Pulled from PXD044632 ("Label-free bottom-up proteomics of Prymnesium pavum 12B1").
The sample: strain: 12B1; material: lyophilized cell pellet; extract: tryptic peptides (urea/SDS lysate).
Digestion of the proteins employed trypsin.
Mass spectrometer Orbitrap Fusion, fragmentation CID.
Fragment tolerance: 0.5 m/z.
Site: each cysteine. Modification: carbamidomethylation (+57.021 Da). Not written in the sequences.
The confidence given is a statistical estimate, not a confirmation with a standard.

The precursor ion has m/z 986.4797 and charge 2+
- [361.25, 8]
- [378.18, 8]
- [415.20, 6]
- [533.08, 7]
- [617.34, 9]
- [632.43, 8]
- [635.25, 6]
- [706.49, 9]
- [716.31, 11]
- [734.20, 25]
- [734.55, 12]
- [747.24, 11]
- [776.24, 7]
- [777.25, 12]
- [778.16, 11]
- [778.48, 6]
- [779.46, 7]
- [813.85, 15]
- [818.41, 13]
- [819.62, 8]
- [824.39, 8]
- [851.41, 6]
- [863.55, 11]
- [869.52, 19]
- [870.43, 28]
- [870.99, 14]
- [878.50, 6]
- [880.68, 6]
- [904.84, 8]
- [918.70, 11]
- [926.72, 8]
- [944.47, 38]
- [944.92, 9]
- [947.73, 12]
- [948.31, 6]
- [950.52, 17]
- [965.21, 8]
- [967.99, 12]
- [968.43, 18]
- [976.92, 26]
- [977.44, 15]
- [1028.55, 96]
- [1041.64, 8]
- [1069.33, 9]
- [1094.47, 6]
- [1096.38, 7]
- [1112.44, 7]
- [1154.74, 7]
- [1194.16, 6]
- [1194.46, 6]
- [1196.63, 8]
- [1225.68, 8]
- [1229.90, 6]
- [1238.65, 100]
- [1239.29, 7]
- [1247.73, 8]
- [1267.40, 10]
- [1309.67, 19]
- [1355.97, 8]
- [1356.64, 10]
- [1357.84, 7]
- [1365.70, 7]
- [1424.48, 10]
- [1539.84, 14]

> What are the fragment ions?
y3	361.25
y6	632.43
y7	747.24
y8	818.41
y10	1028.55
y12	1238.65
y13	1309.67
y15	1539.84
y16^2	813.85
y17^2	863.55
b7	734.20
b9	944.47
b10	1041.64
b11	1154.74
b12	1225.68
b4-H2O	415.20
b7-H2O	716.31
a6	635.25
precursor-H2O^2	977.44

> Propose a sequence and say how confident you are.
VFVSDDAPLPLADVDGEGR (confidence 99%)